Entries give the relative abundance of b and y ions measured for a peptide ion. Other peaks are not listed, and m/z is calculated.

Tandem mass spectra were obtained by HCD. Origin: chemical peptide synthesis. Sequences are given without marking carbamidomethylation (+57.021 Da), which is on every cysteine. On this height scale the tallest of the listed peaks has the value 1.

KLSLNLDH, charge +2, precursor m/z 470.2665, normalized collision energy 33
(156.08 1.00)[y1] (242.19 0.18)[b2] (271.10 0.48)[y2] (329.22 0.03)[b3] (384.19 0.16)[y3]
(442.30 0.05)[b4] (498.23 0.21)[y4] (556.35 0.03)[b5] (611.31 0.13)[y5] (669.43 0.03)[b6]
(698.35 0.89)[y6] (784.46 0.18)[b7] (811.43 0.39)[y7]

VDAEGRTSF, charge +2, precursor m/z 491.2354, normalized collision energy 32
(166.09 0.09)[y1] (215.10 0.43)[b2] (253.12 0.03)[y2] (286.14 0.08)[b3] (510.27 0.02)[y4]
(567.29 0.56)[y5] (628.30 0.02)[b6] (696.33 0.34)[y6] (767.37 1.00)[y7] (816.38 0.03)[b8]
(882.40 0.82)[y8]

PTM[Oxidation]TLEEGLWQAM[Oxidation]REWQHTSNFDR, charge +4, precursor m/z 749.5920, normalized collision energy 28
(175.12 0.70)[y1] (199.11 0.60)[b2] (346.14 0.35)[b3] (438.70 0.45)[y7(2+)] (447.19 0.35)[b4]
(502.73 0.10)[y8(2+)] (551.26 0.15)[y4] (560.27 0.25)[b5] (595.77 0.15)[y9(2+)] (607.94 0.10)[y14(3+)]
(638.29 0.70)[y5] (669.97 0.35)[y15(3+)] (689.32 0.25)[b6] (707.66 0.10)[y16(3+)] (726.67 0.20)[y17(3+)]
(738.34 0.20)[y11(2+)] (739.34 1.00)[y6] (753.01 0.15)[b18(3+)] (769.68 0.30)[y18(3+)] (812.70 0.60)[y19(3+)]
(818.36 0.15)[b7] (838.89 0.10)[b14(2+)] (847.38 0.50)[y13(2+)] (850.39 0.45)[y20(3+)] (875.38 0.25)[b8]
(876.40 0.70)[y7] (884.07 0.45)[y21(3+)] (903.41 0.25)[b15(2+)] (911.41 0.40)[y14(2+)] (933.09 0.35)[y22(3+)]
(941.08 0.15)[b23(3+)] (966.77 0.30)[y23(3+)] (988.47 0.30)[b9] (1004.45 0.60)[y8] (1060.48 0.15)[b17(2+)]
(1060.99 0.10)[y16(2+)] (1089.50 0.25)[y17(2+)] (1154.02 0.15)[y18(2+)] (1174.54 0.10)[b10] (1218.54 0.30)[y19(2+)]
(1275.08 0.15)[y20(2+)] (1325.61 0.10)[y21(2+)]

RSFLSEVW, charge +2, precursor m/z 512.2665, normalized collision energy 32
(205.10 0.35)[y1] (304.17 0.06)[y2] (391.21 0.02)[b3] (504.29 0.07)[b4] (591.32 0.05)[b5]
(720.37 1.00)[b6] (819.44 0.41)[b7]

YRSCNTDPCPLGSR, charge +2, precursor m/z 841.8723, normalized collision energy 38
(175.12 0.07)[y1] (319.17 0.04)[y3] (320.17 0.05)[b2] (407.20 0.01)[b3] (529.31 0.09)[y5]
(681.28 0.02)[b5] (786.39 1.00)[y7] (897.35 0.74)[b7] (1116.51 0.02)[y10] (1154.44 0.07)[b9]
(1276.54 0.02)[y11] (1363.57 0.03)[y12]

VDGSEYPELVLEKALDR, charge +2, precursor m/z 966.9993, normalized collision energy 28
(175.12 0.10)[y1] (403.23 0.03)[y3] (474.27 0.05)[y4] (488.20 0.04)[b5] (602.36 0.07)[y5]
(641.87 0.24)[y11(2+)] (651.26 0.09)[b6] (723.40 0.17)[y12(2+)] (731.40 0.06)[y6] (787.92 0.03)[y13(2+)]
(831.44 0.07)[y14(2+)] (844.49 0.14)[y7] (859.95 0.22)[y15(2+)] (917.47 0.26)[y16(2+)] (943.56 0.13)[y8]
(990.44 0.03)[b9] (1056.64 0.06)[y9] (1185.68 0.06)[y10] (1282.74 1.00)[y11] (1445.80 0.18)[y12]
(1574.84 0.03)[y13] (1758.88 0.03)[b16]

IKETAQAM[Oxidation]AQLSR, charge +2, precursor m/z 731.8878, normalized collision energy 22
(175.12 0.18)[y1] (242.19 0.68)[b2] (262.15 0.24)[y2] (371.23 0.48)[b3] (375.24 0.12)[y3]
(472.28 0.14)[b4] (503.29 0.15)[y4] (543.31 0.28)[b5] (574.33 0.19)[y5] (611.30 0.12)[y11(2+)]
(671.37 0.33)[b6] (675.35 0.64)[y12(2+)] (721.37 0.40)[y6] (742.41 0.19)[b7] (792.40 0.51)[y7]
(889.44 0.10)[b8] (920.46 0.64)[y8] (991.50 0.44)[y9] (1088.54 0.12)[b10] (1092.55 0.60)[y10]
(1201.62 0.13)[b11] (1221.59 1.00)[y11] (1288.66 0.18)[b12]

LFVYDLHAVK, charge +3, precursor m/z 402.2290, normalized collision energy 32
(147.11 0.40)[y1] (227.64 0.09)[y4(2+)] (246.18 0.12)[y2] (261.16 0.39)[b2] (284.18 0.11)[y5(2+)]
(317.22 0.38)[y3] (341.70 0.05)[y6(2+)] (360.23 0.03)[b3] (423.23 0.27)[y7(2+)] (454.28 0.49)[y4]
(472.76 0.06)[y8(2+)] (567.36 0.58)[y5] (682.39 0.82)[y6] (845.45 1.00)[y7] (944.52 0.07)[y8]

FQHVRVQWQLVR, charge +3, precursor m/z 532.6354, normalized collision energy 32
(175.12 0.11)[y1] (274.19 0.01)[y2] (276.13 0.06)[b2] (334.68 0.02)[b5(2+)] (387.27 0.04)[y3]
(413.19 0.04)[b3] (448.25 0.03)[b7(2+)] (542.82 0.12)[y8(2+)] (592.36 0.31)[y9(2+)] (605.32 0.02)[b9(2+)]
(660.89 1.00)[y10(2+)] (701.41 0.07)[y5] (724.92 0.11)[y11(2+)] (829.47 0.02)[y6] (928.54 0.03)[y7]

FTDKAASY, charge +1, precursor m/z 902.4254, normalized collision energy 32
(249.12 0.27)[b2] (364.15 0.28)[b3] (492.25 0.27)[b4] (539.28 0.19)[y5] (563.28 1.00)[b5]
(634.32 0.45)[b6] (654.31 0.13)[y6] (721.35 0.21)[b7]

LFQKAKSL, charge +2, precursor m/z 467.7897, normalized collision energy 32
(132.10 0.25)[y1] (219.13 0.47)[y2] (261.16 0.39)[b2] (337.71 0.12)[y6(2+)] (347.23 0.28)[y3]
(358.73 0.04)[b6(2+)] (389.22 0.14)[b3] (402.24 0.18)[b7(2+)] (411.25 1.00)[y7(2+)] (418.27 0.35)[y4]
(517.31 0.05)[b4] (546.36 0.83)[y5] (588.35 0.20)[b5] (674.42 0.76)[y6] (716.45 0.08)[b6]
(803.48 0.08)[b7] (821.49 0.72)[y7]